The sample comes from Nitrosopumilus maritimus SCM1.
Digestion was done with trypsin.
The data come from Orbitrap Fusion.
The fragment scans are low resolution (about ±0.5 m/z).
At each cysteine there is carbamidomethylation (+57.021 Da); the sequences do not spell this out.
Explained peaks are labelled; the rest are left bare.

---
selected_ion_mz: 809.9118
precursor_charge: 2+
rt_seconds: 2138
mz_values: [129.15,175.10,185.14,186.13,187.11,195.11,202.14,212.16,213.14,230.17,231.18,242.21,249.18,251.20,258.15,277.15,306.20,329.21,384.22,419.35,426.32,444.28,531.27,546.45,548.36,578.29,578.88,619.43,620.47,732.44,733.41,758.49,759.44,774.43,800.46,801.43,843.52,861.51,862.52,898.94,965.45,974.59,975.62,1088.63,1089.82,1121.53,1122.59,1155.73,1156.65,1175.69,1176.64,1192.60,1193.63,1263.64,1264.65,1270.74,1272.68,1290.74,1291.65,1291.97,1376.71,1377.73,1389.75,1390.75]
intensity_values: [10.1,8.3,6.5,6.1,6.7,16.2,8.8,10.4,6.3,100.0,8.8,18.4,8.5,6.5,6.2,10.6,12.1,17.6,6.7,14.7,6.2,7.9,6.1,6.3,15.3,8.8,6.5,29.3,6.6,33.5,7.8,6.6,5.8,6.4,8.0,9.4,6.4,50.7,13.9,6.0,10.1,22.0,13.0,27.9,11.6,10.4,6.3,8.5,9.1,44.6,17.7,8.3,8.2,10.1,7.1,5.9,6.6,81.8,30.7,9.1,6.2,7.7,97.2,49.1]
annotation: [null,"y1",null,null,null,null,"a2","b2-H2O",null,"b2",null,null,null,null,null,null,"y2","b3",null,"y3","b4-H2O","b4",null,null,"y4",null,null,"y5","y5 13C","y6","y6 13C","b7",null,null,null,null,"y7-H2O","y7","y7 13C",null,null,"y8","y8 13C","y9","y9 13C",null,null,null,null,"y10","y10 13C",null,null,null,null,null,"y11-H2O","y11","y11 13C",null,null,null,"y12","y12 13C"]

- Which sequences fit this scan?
  TQVDSNLEIAEIMR
P(correct): 99%

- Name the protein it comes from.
  UbiD family decarboxylase (Nmar_0555, A9A238), residues 24 to 37.